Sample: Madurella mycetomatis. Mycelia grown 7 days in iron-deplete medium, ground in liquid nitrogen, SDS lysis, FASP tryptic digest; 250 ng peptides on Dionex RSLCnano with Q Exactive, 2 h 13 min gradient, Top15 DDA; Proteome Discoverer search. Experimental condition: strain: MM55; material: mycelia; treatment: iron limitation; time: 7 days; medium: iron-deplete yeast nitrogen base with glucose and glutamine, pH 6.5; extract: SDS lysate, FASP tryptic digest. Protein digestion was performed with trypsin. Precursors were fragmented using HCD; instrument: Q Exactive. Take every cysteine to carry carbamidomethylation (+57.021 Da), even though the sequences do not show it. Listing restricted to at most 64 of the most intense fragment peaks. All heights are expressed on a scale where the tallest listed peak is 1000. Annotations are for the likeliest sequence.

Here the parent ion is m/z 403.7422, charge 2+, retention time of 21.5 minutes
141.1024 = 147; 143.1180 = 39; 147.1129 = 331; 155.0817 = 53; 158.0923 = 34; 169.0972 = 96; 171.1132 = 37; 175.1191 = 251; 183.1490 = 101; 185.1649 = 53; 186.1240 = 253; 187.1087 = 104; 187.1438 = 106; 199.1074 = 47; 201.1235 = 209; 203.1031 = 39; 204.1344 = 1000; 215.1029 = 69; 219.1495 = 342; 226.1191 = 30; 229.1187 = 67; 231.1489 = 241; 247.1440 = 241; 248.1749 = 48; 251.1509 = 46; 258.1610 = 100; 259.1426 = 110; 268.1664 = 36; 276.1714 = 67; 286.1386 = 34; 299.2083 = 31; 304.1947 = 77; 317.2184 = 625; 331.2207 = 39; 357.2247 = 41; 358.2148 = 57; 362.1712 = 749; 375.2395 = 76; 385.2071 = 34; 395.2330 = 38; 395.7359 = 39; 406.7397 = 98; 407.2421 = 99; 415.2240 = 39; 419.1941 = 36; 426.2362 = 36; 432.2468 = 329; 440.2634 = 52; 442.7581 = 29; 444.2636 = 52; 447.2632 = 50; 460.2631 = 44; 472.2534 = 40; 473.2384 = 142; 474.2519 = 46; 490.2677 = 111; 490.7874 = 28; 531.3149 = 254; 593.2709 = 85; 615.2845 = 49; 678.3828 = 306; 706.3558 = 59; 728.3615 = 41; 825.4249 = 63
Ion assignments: 147.1129 [y1 +K], 204.1344 [y2 +G], 317.2184 [y3 +I], 432.2468 [y4 +D], 531.3149 [y5 +V], 678.3828 [y6 +F], 276.1714 [b2 +KF], 375.2395 [b3 +V], 490.2677 [b4 +D], 186.1240 [y2-H2O], 187.1087 [y2-NH3], 299.2083 [y3-H2O], 258.1610 [b2-H2O], 259.1426 [b2-NH3], 357.2247 [b3-H2O], 358.2148 [b3-NH3], 472.2534 [b4-H2O], 473.2384 [b4-NH3], 248.1749 [a2], 395.2330 [precursor-NH3 2+], 143.1180 [IG-CO internal], 171.1132 [IG internal], 201.1235 [DI-CO internal], 215.1029 [VD internal], 219.1495 [FV-CO internal], 229.1187 [DI internal], 247.1440 [FV internal], 286.1386 [DIG internal], 362.1712 [FVD internal], 385.2071 [VDIG internal], 395.7359 [precursor-NH3 2+ isotope]
What it could be:
- KFVDIGK (0.99)
PTMs: none | Calculated mass: 805.4698 Da | Explained intensity: 72% | Protein match: Orotidine 5'-phosphate decarboxylase (MMYC01_201197, A0A175VS03) | Position in protein: 102-108 | Organism: Madurella mycetomatis | Residues the ladder does not order: none